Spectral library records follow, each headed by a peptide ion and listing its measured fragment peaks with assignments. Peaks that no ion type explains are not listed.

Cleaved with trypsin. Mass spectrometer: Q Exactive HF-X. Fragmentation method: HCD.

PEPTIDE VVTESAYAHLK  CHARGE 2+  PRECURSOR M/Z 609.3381
110.073	5	Imm-H
129.104	35	y1-H2O
130.088	7	y1-NH3
136.077	11	Imm-Y
147.115	16	y1
171.151	100	a2
199.147	48	b2
260.200	6	y2
282.184	5	b3-H2O
300.195	9	b3
318.134	4	internal-TES
397.261	14	y3
468.299	10	y4
501.260	6	y9-H2O²⁺
510.268	12	y9²⁺
550.798	6	y10-H2O²⁺
559.800	3	y10²⁺
600.331	7	precursor-H2O²⁺
631.366	12	y5
702.402	13	y6
771.421	3	y7-H2O
789.434	45	y7
900.467	3	y8-H2O
918.480	20	y8
1001.513	5	y9-H2O
1019.528	76	y9
1118.588	4	y10
Confidence: secure

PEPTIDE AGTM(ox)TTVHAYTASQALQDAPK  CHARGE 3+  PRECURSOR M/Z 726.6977
101.073	44	a2
110.073	28	Imm-H
129.068	13	b2
129.104	16	y1-H2O
136.077	31	Imm-Y
147.115	19	y1
159.079	10	internal-GT
173.094	10	internal-TA
201.126	14	internal-TV
209.106	12	internal-HA
212.106	23	b3-H2O
216.101	22	internal-SQ
226.158	13	y2-H2O
230.117	35	b3
242.153	23	internal-LQ
244.096	8	internal-QD
244.169	91	y2
249.094	8	internal-TM(ox)
287.138	13	internal-ASQ
315.206	38	y3
359.142	11	b4-H2O
399.189	24	b8-H2O²⁺
408.195	12	b8²⁺
426.738	11	y8-H2O²⁺
428.219	8	internal-ALQD
430.235	27	y4
434.708	22	b9-H2O²⁺
443.714	13	b9²⁺
516.241	12	b10-H2O²⁺
541.267	13	y5-NH3
558.296	46	y5
566.766	30	b11-H2O²⁺
575.772	12	b11²⁺
602.285	17	b12-H2O²⁺
645.803	10	b13-H2O²⁺
671.381	70	y6
709.832	11	b14-H2O²⁺
742.419	100	y7
745.350	9	b15-H2O²⁺
750.886	11	y14²⁺
815.380	9	b8
853.452	17	y8-NH3
870.479	32	y8
886.415	14	b9
901.469	18	y17²⁺
957.514	67	y9
974.990	13	y18²⁺
975.491	20	y18²⁺ isotope
1028.551	31	y10
1049.493	13	b10
1129.598	31	y11
1221.568	8	b12
1292.664	16	y12
1363.705	9	y13
Confidence: secure

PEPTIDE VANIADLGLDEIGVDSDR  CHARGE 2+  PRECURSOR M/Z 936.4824
143.120	6	a2
171.115	15	b2
175.121	16	y1
185.131	3	internal-IA
186.089	6	internal-AN
200.142	19	internal-NI-CO
228.137	12	internal-NI
285.159	81	b3
290.150	2	y2
299.175	15	internal-ANI
300.161	5	internal-IAD
357.181	2	internal-ADLG
370.210	7	internal-ANIA
370.250	26	a4
377.182	25	y3
398.246	22	b4
414.204	9	internal-NIAD
441.286	5	a5
452.257	7	b5-NH3
469.285	10	b5
492.209	23	y4
556.317	3	a6
566.300	4	b6-H2O
567.285	11	b6-NH3
584.311	20	b6
591.279	6	y5
648.303	44	y6
669.400	2	a7
680.372	11	b7-NH3
697.396	11	b7
737.393	5	b8-NH3
754.417	7	b8
761.387	18	y7
867.511	3	b9
872.427	3	y8-H2O
890.430	22	y8
927.473	3	precursor-H2O²⁺
1005.460	37	y9
1111.573	3	b11
1118.547	23	y10
1157.565	4	y11-H2O
1175.567	100	y11
1288.653	31	y12
1403.681	44	y13
1456.704	3	y14-H2O
1474.719	52	y14
1587.808	5	y15
Confidence: secure